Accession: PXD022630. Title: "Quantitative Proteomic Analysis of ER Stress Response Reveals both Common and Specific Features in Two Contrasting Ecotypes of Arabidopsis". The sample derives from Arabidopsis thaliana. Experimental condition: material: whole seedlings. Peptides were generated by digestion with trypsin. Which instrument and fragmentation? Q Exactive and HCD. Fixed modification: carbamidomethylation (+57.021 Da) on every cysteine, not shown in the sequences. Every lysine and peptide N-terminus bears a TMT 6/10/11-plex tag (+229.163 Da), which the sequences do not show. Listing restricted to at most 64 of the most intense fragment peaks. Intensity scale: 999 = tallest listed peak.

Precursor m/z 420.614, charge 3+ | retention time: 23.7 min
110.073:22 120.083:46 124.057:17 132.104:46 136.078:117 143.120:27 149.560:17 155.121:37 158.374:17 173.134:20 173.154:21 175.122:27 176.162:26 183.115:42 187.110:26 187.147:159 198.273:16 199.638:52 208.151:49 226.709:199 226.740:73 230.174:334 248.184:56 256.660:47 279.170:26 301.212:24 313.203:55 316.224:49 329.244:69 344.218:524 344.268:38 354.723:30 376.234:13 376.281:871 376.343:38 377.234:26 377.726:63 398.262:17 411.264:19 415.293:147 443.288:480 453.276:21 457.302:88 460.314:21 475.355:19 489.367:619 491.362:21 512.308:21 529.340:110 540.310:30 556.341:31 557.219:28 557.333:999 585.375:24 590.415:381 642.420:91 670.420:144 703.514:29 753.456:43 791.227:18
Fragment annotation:
m/z 376.281: y1
m/z 489.367: y2
m/z 590.415: y3
m/z 344.218: b1
m/z 443.288: b2
m/z 557.333: b3
m/z 670.420: b4
m/z 540.310: b3-NH3
m/z 753.456: b5-H2O
m/z 316.224: a1
m/z 415.293: a2
m/z 529.340: a3
m/z 642.420: a4
m/z 230.174: whole tag
Call: NVNITLK [99%]
Mods: only the fixed ones
Monoisotopic mass: 1258.8015 Da
Share of listed intensity explained: 72%
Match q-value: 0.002
Neutral mass: 1258.820 Da